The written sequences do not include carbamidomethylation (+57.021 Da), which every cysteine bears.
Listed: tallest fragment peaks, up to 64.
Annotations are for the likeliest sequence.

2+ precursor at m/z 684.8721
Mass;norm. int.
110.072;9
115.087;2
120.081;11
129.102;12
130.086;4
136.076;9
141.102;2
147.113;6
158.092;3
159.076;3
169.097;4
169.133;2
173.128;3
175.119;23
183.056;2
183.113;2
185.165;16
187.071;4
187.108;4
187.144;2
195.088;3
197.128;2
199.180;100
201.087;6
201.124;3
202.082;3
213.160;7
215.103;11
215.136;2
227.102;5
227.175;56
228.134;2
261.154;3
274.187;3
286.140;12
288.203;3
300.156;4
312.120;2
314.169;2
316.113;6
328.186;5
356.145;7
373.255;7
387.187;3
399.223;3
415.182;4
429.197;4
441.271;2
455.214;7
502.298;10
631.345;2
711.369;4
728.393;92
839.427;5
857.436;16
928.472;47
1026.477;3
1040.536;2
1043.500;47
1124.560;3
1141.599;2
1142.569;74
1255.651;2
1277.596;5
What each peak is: 175.119 (y1 +R) | 274.187 (y2 +V) | 373.255 (y3 +V) | 502.298 (y4 +E) | 631.345 (y5 +E) | 728.393 (y6 +P) | 857.436 (y7 +E) | 928.472 (y8 +A) | 1043.500 (y9 +D) | 1142.569 (y10 +V) | 1255.651 (y11 +I) | 227.175 (b2 +II) | 441.271 (b4 +VD) | 158.092 (y1-17) | 711.369 (y6-17) | 839.427 (y7-18) | 1026.477 (y9-17) | 1124.560 (y10-18) | 199.180 (a2) | 159.076 (internal-DA-28) | 185.165 (internal-IV-28) | 187.071 (internal-DA) | 187.108 (internal-VD-28) | 201.087 (internal-AE) | 213.160 (internal-IV) | 215.103 (internal-VD) | 227.102 (internal-EP) | 286.140 (internal-VDA) | 316.113 (internal-DAE) | 328.186 (internal-IVD) | 356.145 (internal-EPE) | 399.223 (internal-IVDA) | 415.182 (internal-VDAE) | 455.214 (internal-PEEV)
Candidate sequences: {"IIVDAEPEEVVR": "near certain"}
PTMs: none
Intensity explained: 84%
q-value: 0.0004
Peptide ends: one end was not made by the enzyme
Order not fixed by the main ion series: none

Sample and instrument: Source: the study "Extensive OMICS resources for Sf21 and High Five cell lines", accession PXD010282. Species in the dataset: Spodoptera frugiperda and Trichoplusia ni. Sample conditions: strain: Sf21; material: cells; extract: tryptic peptides, high pH reversed-phase prefractionated; method: MaxQuant Andromeda peak list, HCD FTMS. Digestion: trypsin. The software merged each recognised isotope cluster into one peak at charge 1.